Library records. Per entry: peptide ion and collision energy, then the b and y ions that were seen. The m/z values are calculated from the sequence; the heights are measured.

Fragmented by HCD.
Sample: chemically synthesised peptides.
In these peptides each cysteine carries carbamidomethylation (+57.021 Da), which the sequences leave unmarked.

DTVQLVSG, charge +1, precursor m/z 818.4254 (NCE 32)
1) '163.07': 5 y2
2) '217.08': 27 b2
3) '262.14': 2 y3
4) '316.15': 45 b3
5) '444.21': 100 b4
6) '557.29': 69 b5
7) '656.36': 7 b6

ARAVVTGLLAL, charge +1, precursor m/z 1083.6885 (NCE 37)
1) '228.15': 100 b2
2) '299.18': 43 b3
3) '398.25': 50 b4
4) '497.32': 36 b5
5) '598.37': 21 b6
6) '655.39': 50 b7
7) '768.47': 64 b8
8) '881.56': 50 b9
9) '952.59': 86 b10

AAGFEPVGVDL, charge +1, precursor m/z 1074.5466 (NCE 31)
1) '143.08': 2 b2
2) '200.10': 7 b3
3) '247.13': 16 y2
4) '346.20': 2 y3
5) '347.17': 10 b4
6) '403.22': 5 y4
7) '476.21': 16 b5
8) '502.29': 6 y5
9) '573.27': 5 b6
10) '599.34': 100 y6
11) '672.34': 10 b7
12) '728.38': 4 y7
13) '729.36': 10 b8
14) '828.43': 9 b9

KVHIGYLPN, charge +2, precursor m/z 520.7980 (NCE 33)
1) '133.06': 26 y1
2) '228.17': 2 b2
3) '230.11': 100 y2
4) '343.20': 5 y3
5) '349.70': 4 b6++
6) '365.23': 4 b3
7) '406.24': 7 b7++
8) '454.77': 3 b8++
9) '478.31': 5 b4
10) '535.34': 2 b5
11) '698.40': 14 b6
12) '811.48': 29 b7
13) '813.43': 3 y7

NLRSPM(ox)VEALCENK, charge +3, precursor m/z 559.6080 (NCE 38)
1) '147.11': 35 y1
2) '228.13': 16 b2
3) '236.14': 9 b4++
4) '261.16': 69 y2
5) '284.66': 45 b5++
6) '358.18': 40 b6++
7) '384.24': 23 b3
8) '390.20': 28 y3
9) '407.72': 6 b7++
10) '471.27': 41 b4
11) '507.76': 4 b9++
12) '550.23': 82 y4
13) '663.31': 47 y5
14) '715.36': 100 b6
15) '725.34': 7 y12++
16) '734.35': 81 y6
17) '814.42': 19 b7
18) '863.39': 35 y7
19) '943.47': 8 b8
20) '962.46': 16 y8
21) '1014.50': 11 b9

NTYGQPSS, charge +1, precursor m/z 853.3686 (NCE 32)
1) '193.08': 17 y2
2) '216.10': 55 b2
3) '290.13': 100 y3
4) '379.16': 30 b3
5) '436.18': 35 b4
6) '564.24': 12 b5